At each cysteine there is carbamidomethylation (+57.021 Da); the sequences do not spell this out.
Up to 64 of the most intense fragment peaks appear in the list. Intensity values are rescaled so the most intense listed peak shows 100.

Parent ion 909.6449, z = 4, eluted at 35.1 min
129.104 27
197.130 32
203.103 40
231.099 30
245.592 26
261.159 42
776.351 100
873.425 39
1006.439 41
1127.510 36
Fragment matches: 261.159: y2, 873.425: y8, 776.351: y14^2, 1006.439: y18^2, 129.104: y1-18, 197.130: internal PV, 203.103: internal TE-28, 231.099: internal TE
Proposed sequence: QISYNCSDLDQSNVTEETPEGEEHPVADTENK, 0.60
Neutral mass: 3634.550 Da

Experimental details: In terms of species, the sample is from Mus musculus. Sample details: strain: mouse embryonic fibroblasts, K-Ras G12V; material: cells; extract: Hsc70 co-immunoprecipitation. Peptides were generated by digestion with trypsin. Instrument of acquisition: Q Exactive.